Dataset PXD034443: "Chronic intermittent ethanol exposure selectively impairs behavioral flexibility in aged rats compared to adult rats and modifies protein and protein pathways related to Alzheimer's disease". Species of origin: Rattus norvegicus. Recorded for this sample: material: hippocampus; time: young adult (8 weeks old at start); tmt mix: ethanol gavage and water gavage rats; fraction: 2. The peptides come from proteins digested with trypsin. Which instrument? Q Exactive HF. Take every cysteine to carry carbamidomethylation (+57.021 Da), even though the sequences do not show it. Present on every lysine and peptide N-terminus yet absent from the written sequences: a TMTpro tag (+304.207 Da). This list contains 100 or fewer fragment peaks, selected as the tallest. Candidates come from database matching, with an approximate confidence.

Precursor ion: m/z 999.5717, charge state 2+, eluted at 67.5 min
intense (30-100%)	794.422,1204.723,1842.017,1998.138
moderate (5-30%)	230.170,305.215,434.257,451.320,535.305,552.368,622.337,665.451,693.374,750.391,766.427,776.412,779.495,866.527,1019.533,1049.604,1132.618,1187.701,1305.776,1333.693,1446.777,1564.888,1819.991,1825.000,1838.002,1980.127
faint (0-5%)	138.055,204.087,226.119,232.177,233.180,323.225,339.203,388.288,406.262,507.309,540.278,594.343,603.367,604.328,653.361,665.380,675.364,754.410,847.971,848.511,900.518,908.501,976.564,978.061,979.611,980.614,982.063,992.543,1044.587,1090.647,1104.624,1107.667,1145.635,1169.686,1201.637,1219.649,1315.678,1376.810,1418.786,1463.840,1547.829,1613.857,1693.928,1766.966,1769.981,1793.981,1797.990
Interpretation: ETSATPQISNLTK
Reliability: almost certain, 99%
Lower-ranked matches: none
Modified residues: only the fixed ones; Monoisotopic mass: 1997.1290 Da; Precursor error: -0.1 ppm; Matched intensity: 75%; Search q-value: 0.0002; Neutral mass: 1997.129 Da
Peak annotations: 1998.138 precursor, 794.422 b_5, 1204.723 y_8, 866.527 y_5, 693.374 b_4, 552.368 y_2, 451.320 y_1, 1019.533 b_7, 434.257 b_1, 1132.618 b_8, 622.337 b_3, 779.495 y_4, 665.451 y_3, 1446.777 b_11, 1305.776 y_9, 535.305 b_2, 776.412 b_5-H2O, 766.427 a_5, 1333.693 b_10, 305.215 whole tag, 1564.888 y_12, 1187.701 y_8-NH3, 1547.829 b_12, 980.614 y_6 isotope, 1219.649 b_9, 665.380 a_4, 979.611 y_6, 1463.840 y_11, 226.119 int PQ, 675.364 b_4-H2O, 1104.624 a_8, 1376.810 y_10, 406.262 a_1, 653.361 int PQISNL, 848.511 y_5-H2O, 339.203 int PQI, 1107.667 y_7, 604.328 b_3-H2O, 540.278 int PQISN, 594.343 a_3, 1090.647 y_7-NH3, 1315.678 b_10-H2O, 507.309 a_2, 1201.637 b_9-H2O, 1418.786 a_11